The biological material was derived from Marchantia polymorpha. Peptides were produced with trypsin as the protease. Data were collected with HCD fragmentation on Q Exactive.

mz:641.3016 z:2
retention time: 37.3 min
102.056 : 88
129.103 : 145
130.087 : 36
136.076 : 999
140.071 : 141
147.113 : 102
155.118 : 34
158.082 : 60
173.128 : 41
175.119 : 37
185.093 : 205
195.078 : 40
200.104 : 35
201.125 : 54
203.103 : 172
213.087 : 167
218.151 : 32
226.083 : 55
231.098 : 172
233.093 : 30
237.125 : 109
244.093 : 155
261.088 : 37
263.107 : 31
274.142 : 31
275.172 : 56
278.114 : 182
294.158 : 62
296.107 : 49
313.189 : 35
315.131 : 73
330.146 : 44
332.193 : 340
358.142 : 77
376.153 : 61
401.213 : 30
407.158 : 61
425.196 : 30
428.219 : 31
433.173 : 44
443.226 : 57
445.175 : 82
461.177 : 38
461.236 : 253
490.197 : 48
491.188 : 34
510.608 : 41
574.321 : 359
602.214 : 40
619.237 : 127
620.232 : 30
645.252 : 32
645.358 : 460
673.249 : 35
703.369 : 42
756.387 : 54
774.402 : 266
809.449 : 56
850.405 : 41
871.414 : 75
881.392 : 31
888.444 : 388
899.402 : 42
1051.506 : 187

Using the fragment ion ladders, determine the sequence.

The neutral mass calculated from the precursor m/z 641.3016 and charge 2+ is 1280.589 Da.

y series | from C-terminus | start H2O + H+ (19.018):
y1 147.113: +128.095 = K
y2 218.151: +71.038 = A
y3 275.172: +57.021 = G
y4 332.193: +57.021 = G
y5 461.236: +129.043 = E
y6 574.321: +113.085 = L/I
y7 645.358: +71.037 = A
y8 774.402: +129.044 = E
y9 888.444: +114.042 = N
y10 1051.506: +163.062 = Y
Remainder from the last y ion to MH+: 230.09 = a gap that fits E + T, or M + V (order open)

Partial sequence: [230.09 Da]YNEALEGGAK. Read L as L or I.

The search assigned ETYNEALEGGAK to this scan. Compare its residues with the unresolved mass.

ET weighs 230.090, for the gap of 230.09.
Calculated mass 1280.588 Da; observed 1280.589 Da.

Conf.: firm, 99%
Labelled peaks: 147.113 y1, 218.151 y2, 275.172 y3, 332.193 y4, 461.236 y5, 574.321 y6, 645.358 y7, 774.402 y8, 888.444 y9, 1051.506 y10, 231.098 b2, 129.103 y1-H2O, 130.087 y1-NH3, 201.125 y2-NH3, 443.226 y5-H2O, 756.387 y8-H2O, 871.414 y9-NH3, 213.087 b2-H2O, 376.153 b3-H2O, 490.197 b4-H2O, 619.237 b5-H2O, 102.056 a1, 203.103 a2, 226.083 NE-H2O internal, 244.093 NE internal, 278.114 YN internal, 315.131 NEA internal, 407.158 YNE internal, 136.076 immonium Y